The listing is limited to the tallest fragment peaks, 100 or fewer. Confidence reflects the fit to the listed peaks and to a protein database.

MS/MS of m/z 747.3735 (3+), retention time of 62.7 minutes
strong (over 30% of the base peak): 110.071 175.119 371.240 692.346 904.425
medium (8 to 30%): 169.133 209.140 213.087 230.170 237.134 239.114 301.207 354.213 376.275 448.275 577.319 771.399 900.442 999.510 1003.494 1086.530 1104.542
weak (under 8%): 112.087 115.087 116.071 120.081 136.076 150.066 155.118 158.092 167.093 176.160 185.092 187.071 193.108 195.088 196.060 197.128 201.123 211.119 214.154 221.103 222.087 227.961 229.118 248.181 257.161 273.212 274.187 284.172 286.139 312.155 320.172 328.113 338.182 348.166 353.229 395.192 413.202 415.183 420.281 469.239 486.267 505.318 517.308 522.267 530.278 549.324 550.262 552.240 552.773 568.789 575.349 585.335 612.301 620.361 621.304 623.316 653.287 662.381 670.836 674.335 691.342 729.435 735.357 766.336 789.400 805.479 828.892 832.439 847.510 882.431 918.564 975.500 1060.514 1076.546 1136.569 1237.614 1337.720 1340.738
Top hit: (tmt)-AFEDPDVTHVEGEVDPVR (confidence 99%)
PTMs: a TMT 6/10/11-plex tag on the N-terminus | Calculated mass: 2239.0960 Da | Intensity explained: 87%
What each peak is:
imm. H: 110.071
imm. R-NH3: 112.087
imm. F: 120.081
y1-NH3: 158.092
int(PV-CO): 169.133
y1: 175.119
int(DP-CO): 185.092
int(EG): 187.071
int(PV): 197.128
int(VT): 201.123
int(HV-CO): 209.140
int(TH-CO): 211.119
int(DP): 213.087
int(TH-H2O): 221.103
int(VE): 229.118
intact tag: 230.170
int(HV): 237.134
int(TH): 239.114
y2-NH3: 257.161
a1: 273.212
y2: 274.187
int(VEG): 286.139
b1: 301.207
int(PDV): 312.155
int(VTH-H2O): 320.172
int(DPD): 328.113
int(VTH): 338.182
y3-H2O: 353.229
y3-NH3: 354.213
y3: 371.240
int(PDVT): 413.202
int(VEGE): 415.183
a2: 420.281
b2: 448.275
y4-NH3: 469.239
y4: 486.267
a3: 549.324
int(PDVTH): 550.262
y10^2+: 568.789
b3: 577.319
y5: 585.335
b9-H2O^2+: 612.301
b9^2+: 621.304
b10^2+: 670.836
b4-H2O: 674.335
b4: 692.346
b11^2+: 735.357
y7: 771.399
b5: 789.400
y8-H2O: 882.431
y8: 900.442
b6: 904.425
a7: 975.500
y9: 999.510
b7: 1003.494
a8: 1076.546
b8-H2O: 1086.530
b8: 1104.542
y10: 1136.569
y11: 1237.614

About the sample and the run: The sample under study is from Drosophila melanogaster. Recorded for this sample: material: embryos; time: 18-24 h after egg laying; extract: anti-HA immunoprecipitation; mixed conditions: BRWD3-HA IP and Oregon-R control IP, 3 replicates each. Digestion protease: trypsin. Instrument: Orbitrap Fusion, HCD.